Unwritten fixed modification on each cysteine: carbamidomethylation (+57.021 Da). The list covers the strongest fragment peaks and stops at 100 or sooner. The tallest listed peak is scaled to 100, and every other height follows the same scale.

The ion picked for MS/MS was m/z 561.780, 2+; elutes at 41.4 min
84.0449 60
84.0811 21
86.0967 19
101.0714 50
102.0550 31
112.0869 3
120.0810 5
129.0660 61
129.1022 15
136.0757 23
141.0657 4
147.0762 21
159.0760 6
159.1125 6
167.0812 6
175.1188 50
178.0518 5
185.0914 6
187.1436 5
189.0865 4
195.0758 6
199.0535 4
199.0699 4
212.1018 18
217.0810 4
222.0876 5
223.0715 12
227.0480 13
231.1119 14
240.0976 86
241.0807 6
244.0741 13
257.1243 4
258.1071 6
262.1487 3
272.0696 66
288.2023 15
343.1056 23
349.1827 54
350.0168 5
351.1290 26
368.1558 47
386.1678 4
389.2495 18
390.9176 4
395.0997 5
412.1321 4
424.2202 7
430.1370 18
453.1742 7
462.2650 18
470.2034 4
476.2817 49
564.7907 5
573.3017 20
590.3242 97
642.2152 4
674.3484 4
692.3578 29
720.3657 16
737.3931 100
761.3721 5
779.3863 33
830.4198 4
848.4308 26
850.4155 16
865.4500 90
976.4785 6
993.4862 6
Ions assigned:
m/z 84.0449: E-H2O immonium
m/z 86.0967: L/I immonium
m/z 101.0714: Q immonium
m/z 102.0550: a1
m/z 112.0869: R-NH3 immonium
m/z 120.0810: F immonium
m/z 175.1188: y1
m/z 189.0865: int(ST)
m/z 240.0976: b2-H2O
m/z 241.0807: b2-NH3
m/z 257.1243: int(QQ)
m/z 258.1071: b2
m/z 288.2023: y2
m/z 368.1558: b3-H2O
m/z 386.1678: b3
m/z 389.2495: y3
m/z 424.2202: y7-H2O 2+
m/z 476.2817: y4
m/z 573.3017: y5-NH3
m/z 590.3242: y5
m/z 720.3657: y6-NH3
m/z 737.3931: y6
m/z 848.4308: y7-NH3
m/z 865.4500: y7
m/z 976.4785: y8-NH3
Peptide candidates:
  EQQFNSTIR (secure, 99%)
Modifications: none
Calculated monoisotopic mass: 1121.5465 Da
Backbone bonds with an ion: 7 of 8
Neutral mass: 1121.545 Da
Residues whose order the peaks leave open: E1-Q2

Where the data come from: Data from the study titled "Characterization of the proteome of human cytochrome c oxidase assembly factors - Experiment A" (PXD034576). Derived from Homo sapiens. Affinity purification of the copper chaperones COX11, COX19 and PET191 from HEK293T cells, followed by LC-MS/MS, to identify their interacting proteins in cytochrome c oxidase assembly. A rabbit IgG immunoprecipitation serves as the negative control. Protease used: trypsin. Analysis was carried out on LTQ Orbitrap.